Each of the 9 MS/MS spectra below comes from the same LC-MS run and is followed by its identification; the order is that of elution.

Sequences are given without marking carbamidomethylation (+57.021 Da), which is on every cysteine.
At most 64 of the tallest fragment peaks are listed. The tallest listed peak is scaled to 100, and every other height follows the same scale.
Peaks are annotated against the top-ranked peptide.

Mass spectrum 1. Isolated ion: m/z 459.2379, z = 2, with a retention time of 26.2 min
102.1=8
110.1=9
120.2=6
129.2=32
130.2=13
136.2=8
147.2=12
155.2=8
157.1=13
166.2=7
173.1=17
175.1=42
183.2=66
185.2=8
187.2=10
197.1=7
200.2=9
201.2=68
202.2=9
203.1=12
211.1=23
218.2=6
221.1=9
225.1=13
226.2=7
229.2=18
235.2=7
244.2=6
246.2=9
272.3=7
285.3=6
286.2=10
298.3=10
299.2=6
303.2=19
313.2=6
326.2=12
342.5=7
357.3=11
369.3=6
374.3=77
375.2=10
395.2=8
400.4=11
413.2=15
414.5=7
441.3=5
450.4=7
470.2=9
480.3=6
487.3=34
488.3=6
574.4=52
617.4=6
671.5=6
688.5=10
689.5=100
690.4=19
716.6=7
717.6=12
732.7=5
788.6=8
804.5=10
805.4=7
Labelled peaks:
- 689.5: y6
- 374.3: y3
- 201.2: a2
- 574.4: y5
- 175.1: y1
- 487.3: y4
- 211.1: b2-H2O
- 303.2: y2
- 690.4: y6 iso1
- 229.2: b2
- 413.2: b4-H2O
- 157.1: y1-H2O
- 326.2: b3-H2O
- 357.3: y3-NH3
- 375.2: y3 iso1
- 286.2: y2-NH3
- 102.1: a1
- 788.6: y7
- 450.4: p-H2O^2
- 244.2: y4^2
- 488.3: y4 iso1
- 285.3: y2-H2O
- 671.5: y6-H2O
Top hit: EVDSLAQR
Estimated probability: 99%
Other candidates: none found
Monoisotopic mass: 916.4614 Da
Intensity explained: 57%
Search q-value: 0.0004
Neutral mass: 916.461 Da
Order not shown by the fragments: none

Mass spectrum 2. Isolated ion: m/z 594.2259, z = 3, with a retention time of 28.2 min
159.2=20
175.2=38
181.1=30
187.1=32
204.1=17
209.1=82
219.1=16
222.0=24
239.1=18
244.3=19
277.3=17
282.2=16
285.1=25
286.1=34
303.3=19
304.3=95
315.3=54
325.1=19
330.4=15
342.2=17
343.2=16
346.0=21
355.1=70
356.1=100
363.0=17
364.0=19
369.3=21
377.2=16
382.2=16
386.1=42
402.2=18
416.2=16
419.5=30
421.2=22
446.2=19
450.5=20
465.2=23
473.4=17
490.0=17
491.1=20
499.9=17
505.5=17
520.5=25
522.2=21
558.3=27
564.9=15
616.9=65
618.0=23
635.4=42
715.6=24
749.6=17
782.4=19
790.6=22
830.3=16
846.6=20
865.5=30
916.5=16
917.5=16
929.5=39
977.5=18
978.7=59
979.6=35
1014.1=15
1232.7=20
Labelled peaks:
- 304.3: y2
- 616.9: y10^2
- 315.3: b3
- 386.1: b4
- 635.4: y5
- 929.5: y7
- 175.2: y1
- 187.1: b2
- 419.5: y3
- 520.5: y4
- 465.2: y7^2
- 369.3: b4-NH3
- 846.6: y14-H2O^2
- 1232.7: y10
- 159.2: a2
- 782.4: y6
Top hit: ADQAYSSEM[Oxidation]M[Oxidation]DTDER
Estimated probability: 99%
Other candidates: none found
Monoisotopic mass: 1779.6564 Da
Intensity explained: 33%
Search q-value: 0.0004
Source protein: Uncharacterized protein DR_1314 (DR_1314, Q9RUR8)
Neutral mass: 1779.656 Da
Order not shown by the fragments: A1-D2, S6-E8

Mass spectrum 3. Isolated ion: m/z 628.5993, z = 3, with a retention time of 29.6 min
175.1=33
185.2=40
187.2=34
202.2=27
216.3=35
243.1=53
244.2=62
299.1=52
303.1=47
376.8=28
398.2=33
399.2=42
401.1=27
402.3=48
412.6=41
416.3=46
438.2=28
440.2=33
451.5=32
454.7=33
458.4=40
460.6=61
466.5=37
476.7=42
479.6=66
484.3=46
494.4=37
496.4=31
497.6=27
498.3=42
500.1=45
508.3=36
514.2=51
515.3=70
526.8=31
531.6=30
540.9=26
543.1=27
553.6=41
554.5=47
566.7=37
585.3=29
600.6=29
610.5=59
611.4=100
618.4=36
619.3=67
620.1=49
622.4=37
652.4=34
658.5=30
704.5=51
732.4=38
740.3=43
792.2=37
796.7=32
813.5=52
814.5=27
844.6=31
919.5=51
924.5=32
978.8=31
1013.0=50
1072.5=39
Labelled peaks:
- 619.3: y11^2
- 243.1: b2
- 500.1: b5
- 740.3: y6
- 175.1: y1
Top hit: NQGLSM[Oxidation]SSDAHADEYSR
Estimated probability: 90%
Other candidates: none found
Monoisotopic mass: 1882.7752 Da
Intensity explained: 9%
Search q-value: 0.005
Neutral mass: 1882.776 Da
Order not shown by the fragments: N1-Q2, G3-S5, S7-H11, A12-S16

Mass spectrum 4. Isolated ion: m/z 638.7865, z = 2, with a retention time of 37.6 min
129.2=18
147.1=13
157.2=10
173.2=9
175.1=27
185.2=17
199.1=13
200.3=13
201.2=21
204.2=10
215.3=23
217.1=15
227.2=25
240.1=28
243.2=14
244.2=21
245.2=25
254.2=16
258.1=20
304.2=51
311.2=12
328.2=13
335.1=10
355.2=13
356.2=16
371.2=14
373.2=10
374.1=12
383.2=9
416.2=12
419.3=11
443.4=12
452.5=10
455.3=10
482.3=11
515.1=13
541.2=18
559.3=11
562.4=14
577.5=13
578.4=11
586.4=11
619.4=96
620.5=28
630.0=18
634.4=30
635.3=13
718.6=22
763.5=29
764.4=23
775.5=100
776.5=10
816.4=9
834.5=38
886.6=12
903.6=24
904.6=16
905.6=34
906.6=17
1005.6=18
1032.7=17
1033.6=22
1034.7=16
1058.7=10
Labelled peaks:
- 775.5: y7
- 619.4: y5
- 304.2: y2
- 620.5: y5 iso1
- 175.1: y1
- 227.2: b2-H2O
- 245.2: b2
- 903.6: y8
- 718.6: y6
- 630.0: p-H2O^2
- 541.2: b5-H2O
- 1032.7: y9
- 904.6: y8 iso1
- 356.2: b3-H2O
- 217.1: a2
- 886.6: y8-NH3
- 374.1: b3
- 419.3: y3
- 559.3: b5
- 776.5: y7 iso1
- 157.2: y1-H2O
- 452.5: y8^2
Top hit: EDEQGVSLDER
Estimated probability: 99%
Other candidates: none found
Monoisotopic mass: 1275.5579 Da
Intensity explained: 46%
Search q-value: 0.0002
Source protein: GTPase Obg (obg, Q9RY66)
Neutral mass: 1275.558 Da
Order not shown by the fragments: E1-D2, S7-L8

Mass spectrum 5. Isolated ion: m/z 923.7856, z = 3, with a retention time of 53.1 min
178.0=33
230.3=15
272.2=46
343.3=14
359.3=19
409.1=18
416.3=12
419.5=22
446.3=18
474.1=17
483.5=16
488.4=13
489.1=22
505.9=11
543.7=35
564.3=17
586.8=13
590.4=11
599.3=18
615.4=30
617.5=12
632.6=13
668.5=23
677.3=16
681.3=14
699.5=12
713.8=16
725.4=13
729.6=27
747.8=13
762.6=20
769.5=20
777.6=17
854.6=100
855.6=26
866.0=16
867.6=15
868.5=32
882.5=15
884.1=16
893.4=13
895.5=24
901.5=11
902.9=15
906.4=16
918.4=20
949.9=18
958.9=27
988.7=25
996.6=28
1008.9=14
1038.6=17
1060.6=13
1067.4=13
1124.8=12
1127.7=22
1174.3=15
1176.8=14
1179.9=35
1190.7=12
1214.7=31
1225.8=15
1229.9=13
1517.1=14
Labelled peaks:
- 854.6: y8
- 272.2: y2
- 1214.7: y12
- 615.4: y5
- 996.6: b10
- 855.6: y8 iso1
- 895.5: b9
- 668.5: y6-H2O
- 1127.7: y11
- 769.5: b15-H2O^2
- 359.3: a3
- 867.6: a9
- 699.5: a7
- 1124.8: b11
Top hit: TERPATAPATQESSQSSDAPAAPVFPR
Estimated probability: 90%
Other candidates: none found
Monoisotopic mass: 2768.3365 Da
Intensity explained: 32%
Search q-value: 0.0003
Source protein: Polyribonucleotide nucleotidyltransferase (pnp, Q9RSR1)
Neutral mass: 2768.335 Da
Order not shown by the fragments: T1-A9, E12-Q15, S17-A19, P20-A22, P23-F25, P26-R27

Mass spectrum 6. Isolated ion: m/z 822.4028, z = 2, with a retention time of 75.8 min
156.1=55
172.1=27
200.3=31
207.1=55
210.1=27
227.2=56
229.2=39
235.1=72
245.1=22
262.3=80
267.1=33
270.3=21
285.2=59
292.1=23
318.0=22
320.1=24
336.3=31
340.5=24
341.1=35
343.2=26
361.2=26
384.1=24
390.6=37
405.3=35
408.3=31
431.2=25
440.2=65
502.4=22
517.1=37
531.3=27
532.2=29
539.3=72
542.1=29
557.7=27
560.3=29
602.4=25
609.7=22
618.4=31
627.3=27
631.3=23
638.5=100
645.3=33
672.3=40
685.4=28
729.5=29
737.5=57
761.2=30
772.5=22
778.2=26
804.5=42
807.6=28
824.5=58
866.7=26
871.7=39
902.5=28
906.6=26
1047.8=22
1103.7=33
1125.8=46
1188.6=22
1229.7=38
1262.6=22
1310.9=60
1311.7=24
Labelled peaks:
- 638.5: y6
- 235.1: b2
- 539.3: y5
- 440.2: y4
- 1310.9: y12
- 824.5: y7
- 227.2: y2
- 156.1: y1
- 207.1: a2
- 1125.8: y10
- 341.1: y3
- 627.3: y11^2
- 1311.7: y12 iso1
- 502.4: b5-NH3
Top hit: YAVGQGPM[Oxidation]WVVVNAH
Estimated probability: 99%
Other candidates: none found
Monoisotopic mass: 1642.7926 Da
Intensity explained: 33%
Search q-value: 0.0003
Neutral mass: 1642.791 Da
Order not shown by the fragments: Y1-A2, G6-M8

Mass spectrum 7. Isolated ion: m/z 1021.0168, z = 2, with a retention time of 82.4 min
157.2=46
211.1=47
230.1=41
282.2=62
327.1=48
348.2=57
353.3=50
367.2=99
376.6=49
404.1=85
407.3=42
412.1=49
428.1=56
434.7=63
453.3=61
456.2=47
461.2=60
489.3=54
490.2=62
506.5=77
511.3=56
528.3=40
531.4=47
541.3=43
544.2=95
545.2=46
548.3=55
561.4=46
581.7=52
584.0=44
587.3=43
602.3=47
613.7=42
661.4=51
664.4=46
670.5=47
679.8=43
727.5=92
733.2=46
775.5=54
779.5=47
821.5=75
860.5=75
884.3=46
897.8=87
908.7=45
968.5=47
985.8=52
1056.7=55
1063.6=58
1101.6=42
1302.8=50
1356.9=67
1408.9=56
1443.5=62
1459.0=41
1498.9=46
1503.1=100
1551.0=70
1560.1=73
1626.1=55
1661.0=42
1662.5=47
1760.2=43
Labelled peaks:
- 506.5: y4
- 860.5: y8
- 282.2: b3
- 985.8: y19^2
- 1760.2: y17
- 1661.0: y16
Top hit: APIVGTFYSASSPDAAPYVK
Estimated probability: 90%
Other candidates: none found
Monoisotopic mass: 2040.0204 Da
Intensity explained: 10%
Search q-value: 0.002
Source protein: Biotin carboxyl carrier protein of acetyl-CoA carboxylase (DR_0118, Q9RY33)
Neutral mass: 2040.019 Da
Order not shown by the fragments: P2-I3, G5-S12, P13-A16, P17-K20

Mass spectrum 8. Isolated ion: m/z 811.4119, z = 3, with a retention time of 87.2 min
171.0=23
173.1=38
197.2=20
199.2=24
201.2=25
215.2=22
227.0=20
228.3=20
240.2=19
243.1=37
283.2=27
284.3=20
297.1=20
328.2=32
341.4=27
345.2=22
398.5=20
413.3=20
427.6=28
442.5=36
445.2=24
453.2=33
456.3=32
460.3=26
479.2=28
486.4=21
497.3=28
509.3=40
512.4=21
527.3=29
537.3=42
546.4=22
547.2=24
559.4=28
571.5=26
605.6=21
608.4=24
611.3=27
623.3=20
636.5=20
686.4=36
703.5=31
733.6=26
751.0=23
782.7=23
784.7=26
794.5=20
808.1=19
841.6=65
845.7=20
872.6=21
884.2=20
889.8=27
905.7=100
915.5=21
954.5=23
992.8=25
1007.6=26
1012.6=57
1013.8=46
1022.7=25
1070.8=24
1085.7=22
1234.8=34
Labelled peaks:
- 841.6: b18^2
- 509.3: y4
- 1234.8: y11
- 453.2: y8^2
- 456.3: b5
- 527.3: b6
- 954.5: b11-H2O
- 623.3: b8-H2O
- 228.3: a3
Top hit: AAIEAAGGTTELISLEPGEIQSM[Oxidation]K
Estimated probability: 90%
Other candidates: none found
Monoisotopic mass: 2431.2152 Da
Intensity explained: 17%
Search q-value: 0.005
Source protein: Protease I (DR_1199, Q9RV31)
Neutral mass: 2431.214 Da
Order not shown by the fragments: A1-A5, G7-I13, S14-E16, P17-G18, E19-I20, Q21-K24

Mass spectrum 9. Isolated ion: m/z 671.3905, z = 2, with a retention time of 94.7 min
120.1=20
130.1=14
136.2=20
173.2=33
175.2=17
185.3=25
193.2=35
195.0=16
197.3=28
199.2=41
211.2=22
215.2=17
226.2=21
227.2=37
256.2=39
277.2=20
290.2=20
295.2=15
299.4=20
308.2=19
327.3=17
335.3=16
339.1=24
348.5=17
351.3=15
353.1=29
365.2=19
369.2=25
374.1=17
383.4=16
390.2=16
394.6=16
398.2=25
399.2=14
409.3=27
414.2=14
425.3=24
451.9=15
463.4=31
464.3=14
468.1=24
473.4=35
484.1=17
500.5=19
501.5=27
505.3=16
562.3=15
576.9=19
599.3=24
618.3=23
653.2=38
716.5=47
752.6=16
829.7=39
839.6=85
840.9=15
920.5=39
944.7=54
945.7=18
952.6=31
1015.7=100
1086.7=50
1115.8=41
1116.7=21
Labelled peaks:
- 1015.7: y9
- 944.7: y8
- 1086.7: y10
- 716.5: y6
- 829.7: y7
- 256.2: b3
- 398.2: b5
- 299.4: a4
- 500.5: y4
- 945.7: y8 iso1
- 327.3: b4
- 175.2: y1
- 383.4: y3-H2O
Top hit: AALAADITDVIIR
Estimated probability: 99%
Other candidates: none found
Monoisotopic mass: 1340.7664 Da
Intensity explained: 27%
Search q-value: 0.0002
Neutral mass: 1340.766 Da
Order not shown by the fragments: A1-L3, T8-D9, V10-I12

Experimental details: Peptides were produced with trypsin as the protease. Method used for fragmentation: HCD. The fragment scans are low resolution (about ±0.5 m/z).